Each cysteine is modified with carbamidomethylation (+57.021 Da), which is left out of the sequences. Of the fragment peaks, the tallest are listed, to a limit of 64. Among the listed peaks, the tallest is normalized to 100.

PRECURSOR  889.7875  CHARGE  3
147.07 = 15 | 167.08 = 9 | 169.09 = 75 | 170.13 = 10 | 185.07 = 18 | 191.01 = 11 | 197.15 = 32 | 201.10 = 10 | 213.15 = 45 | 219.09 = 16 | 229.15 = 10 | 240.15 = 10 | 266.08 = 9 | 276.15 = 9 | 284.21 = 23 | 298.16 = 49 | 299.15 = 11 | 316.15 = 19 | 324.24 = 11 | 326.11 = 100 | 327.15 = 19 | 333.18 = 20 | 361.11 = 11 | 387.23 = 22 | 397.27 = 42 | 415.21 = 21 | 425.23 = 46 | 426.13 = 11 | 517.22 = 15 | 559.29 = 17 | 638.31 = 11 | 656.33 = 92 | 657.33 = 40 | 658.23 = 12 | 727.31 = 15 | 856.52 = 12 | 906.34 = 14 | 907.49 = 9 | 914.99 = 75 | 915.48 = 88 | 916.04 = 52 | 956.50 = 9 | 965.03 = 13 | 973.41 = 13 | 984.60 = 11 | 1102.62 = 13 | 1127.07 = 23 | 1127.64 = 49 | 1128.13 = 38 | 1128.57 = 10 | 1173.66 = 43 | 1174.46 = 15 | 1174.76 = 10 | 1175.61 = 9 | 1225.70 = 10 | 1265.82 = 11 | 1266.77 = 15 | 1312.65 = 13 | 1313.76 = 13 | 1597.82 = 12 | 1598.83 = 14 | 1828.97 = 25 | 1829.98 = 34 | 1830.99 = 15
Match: MSPVPDLVPGSFKSQLQEAPPEWK (prob. 99%)
Modified residues: none | Matched intensity: 40% | Bonds covered: 12 of 23 | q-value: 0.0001 | Protein: Fibrinogen alpha chain (Fga, E9PV24) | Residues: 227-250 | Organism: Mus musculus | Observed mass: 2666.341 Da
Peak annotations:
147.07 = 15 "y1" | 167.08 = 9 "y2^2" | 169.09 = 75 "n/a" | 170.13 = 10 "n/a" | 185.07 = 18 "n/a" | 191.01 = 11 "a2" | 197.15 = 32 "n/a" | 201.10 = 10 "b2-18" | 213.15 = 45 "n/a" | 219.09 = 16 "b2" | 229.15 = 10 "n/a" | 240.15 = 10 "n/a" | 266.08 = 9 "n/a" | 276.15 = 9 "n/a" | 284.21 = 23 "n/a" | 298.16 = 49 "b3-18" | 299.15 = 11 "n/a" | 316.15 = 19 "b3" | 324.24 = 11 "n/a" | 326.11 = 100 "n/a" | 327.15 = 19 "n/a" | 333.18 = 20 "y2" | 361.11 = 11 "n/a" | 387.23 = 22 "a4" | 397.27 = 42 "b4-18" | 415.21 = 21 "b4" | 425.23 = 46 "n/a" | 426.13 = 11 "n/a" | 517.22 = 15 "n/a" | 559.29 = 17 "y4" | 638.31 = 11 "y5-18" | 656.33 = 92 "y5" | 657.33 = 40 "y5 13C" | 658.23 = 12 "n/a" | 727.31 = 15 "y6" | 856.52 = 12 "y7" | 906.34 = 14 "n/a" | 907.49 = 9 "n/a" | 914.99 = 75 "y16^2" | 915.48 = 88 "n/a" | 916.04 = 52 "n/a" | 956.50 = 9 "n/a" | 965.03 = 13 "n/a" | 973.41 = 13 "n/a" | 984.60 = 11 "y8" | 1102.62 = 13 "n/a" | 1127.07 = 23 "y20^2" | 1127.64 = 49 "n/a" | 1128.13 = 38 "n/a" | 1128.57 = 10 "n/a" | 1173.66 = 43 "n/a" | 1174.46 = 15 "n/a" | 1174.76 = 10 "n/a" | 1175.61 = 9 "n/a" | 1225.70 = 10 "n/a" | 1265.82 = 11 "n/a" | 1266.77 = 15 "n/a" | 1312.65 = 13 "y11" | 1313.76 = 13 "y11 13C" | 1597.82 = 12 "n/a" | 1598.83 = 14 "n/a" | 1828.97 = 25 "y16" | 1829.98 = 34 "y16 13C" | 1830.99 = 15 "n/a"

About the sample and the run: Sampled organism(s): Mus musculus. Proteins were digested with trypsin. Fragments were measured at unit resolution, so match them within 0.5 m/z.